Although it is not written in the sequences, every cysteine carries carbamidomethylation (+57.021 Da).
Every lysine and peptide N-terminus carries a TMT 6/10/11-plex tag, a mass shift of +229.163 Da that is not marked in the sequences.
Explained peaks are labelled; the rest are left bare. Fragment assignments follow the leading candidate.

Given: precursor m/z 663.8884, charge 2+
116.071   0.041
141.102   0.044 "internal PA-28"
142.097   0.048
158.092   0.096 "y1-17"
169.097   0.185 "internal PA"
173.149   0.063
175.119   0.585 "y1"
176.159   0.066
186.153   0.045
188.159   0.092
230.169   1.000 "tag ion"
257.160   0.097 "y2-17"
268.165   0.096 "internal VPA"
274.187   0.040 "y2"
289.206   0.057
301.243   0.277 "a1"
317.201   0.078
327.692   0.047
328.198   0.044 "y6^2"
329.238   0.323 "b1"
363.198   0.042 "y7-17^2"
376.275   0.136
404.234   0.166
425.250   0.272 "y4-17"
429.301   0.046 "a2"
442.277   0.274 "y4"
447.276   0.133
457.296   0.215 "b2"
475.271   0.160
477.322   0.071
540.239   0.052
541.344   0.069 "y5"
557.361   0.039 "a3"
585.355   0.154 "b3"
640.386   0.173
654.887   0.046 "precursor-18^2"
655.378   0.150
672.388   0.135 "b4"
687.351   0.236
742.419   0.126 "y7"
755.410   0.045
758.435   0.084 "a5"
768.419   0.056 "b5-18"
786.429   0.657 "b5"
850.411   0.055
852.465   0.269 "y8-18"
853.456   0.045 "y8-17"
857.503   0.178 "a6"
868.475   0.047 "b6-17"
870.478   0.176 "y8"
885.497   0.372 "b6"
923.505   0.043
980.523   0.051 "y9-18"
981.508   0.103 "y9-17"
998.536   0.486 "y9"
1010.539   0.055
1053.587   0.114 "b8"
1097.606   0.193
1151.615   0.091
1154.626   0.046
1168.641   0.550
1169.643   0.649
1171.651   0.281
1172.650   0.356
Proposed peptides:
- VQQSNVPAVR, probability 99%
Modifications: only the fixed ones | Elemental formula: C54[13C]4H100N17[15N]O17 | Precursor error: +0.3 ppm | Explained intensity: 62% | Backbone bonds with an ion: 8 of 9 | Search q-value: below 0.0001 | Observed mass: 1325.762 Da | Order not fixed by the main ion series: P7-A8

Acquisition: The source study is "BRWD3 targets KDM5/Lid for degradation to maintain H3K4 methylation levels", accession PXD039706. Sample species: Drosophila melanogaster. Sample details: material: embryos; time: 18-24 h after egg laying; extract: anti-HA immunoprecipitation; mixed conditions: BRWD3-HA IP and Oregon-R control IP, 3 replicates each. Digestion: trypsin. Spectra from Orbitrap Fusion, fragmentation method HCD.